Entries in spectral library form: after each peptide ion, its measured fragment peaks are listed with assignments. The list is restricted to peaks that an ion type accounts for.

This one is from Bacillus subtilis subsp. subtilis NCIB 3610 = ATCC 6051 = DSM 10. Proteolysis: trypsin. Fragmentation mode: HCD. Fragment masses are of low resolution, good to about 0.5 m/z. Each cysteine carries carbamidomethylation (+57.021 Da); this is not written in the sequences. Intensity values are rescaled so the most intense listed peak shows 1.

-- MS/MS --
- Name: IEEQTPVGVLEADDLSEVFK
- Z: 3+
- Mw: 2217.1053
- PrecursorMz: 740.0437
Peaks
215.21(0.68) = a2,
243.13(0.89) = b2,
294.16(0.58) = y2,
522.33(0.46) = y4,
609.19(1.00) = y5,
610.22(0.48) = y5 iso1,
722.26(0.84) = y6,
723.44(0.39) = y6 iso1,
837.32(0.44) = y7,
854.26(0.57) = b8,
913.53(0.42) = b17²⁺,
952.37(0.65) = y8,
953.28(0.85) = b9,
979.54(0.39) = y18-H2O²⁺,
1023.43(0.79) = y9,
1024.46(0.63) = y9 iso1,
1152.42(0.41) = y10
Certainty: very high

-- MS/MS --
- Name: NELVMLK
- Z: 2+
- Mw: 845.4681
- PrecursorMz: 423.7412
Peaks
216.09(0.38) = a2,
244.12(0.33) = b2,
260.08(0.61) = y2,
357.06(0.19) = b3,
391.21(0.70) = y3,
392.17(0.13) = y3 iso1,
490.18(1.00) = y4,
491.11(0.16) = y4 iso1,
603.30(0.79) = y5,
604.36(0.10) = y5 iso1,
732.29(0.13) = y6
Certainty: very high

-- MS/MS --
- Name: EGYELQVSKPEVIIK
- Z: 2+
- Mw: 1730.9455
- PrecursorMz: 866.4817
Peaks
242.20(0.34) = y2-H2O,
260.17(0.81) = y2,
350.06(0.62) = b3,
373.19(0.27) = y3,
461.14(0.70) = b4-H2O,
472.19(0.29) = y4,
479.21(0.32) = b4,
561.98(0.23) = y10-H2O²⁺,
564.24(0.18) = a5,
574.07(0.22) = b5-H2O,
592.21(0.26) = b5,
627.23(0.24) = y11²⁺,
698.32(1.00) = y6,
699.34(0.20) = y6 iso1,
720.19(0.21) = b6,
819.25(0.21) = b7,
826.47(0.21) = y7,
913.45(0.76) = y8,
1012.57(0.58) = y9,
1013.60(0.22) = y9 iso1,
1140.70(0.31) = y10
Certainty: very high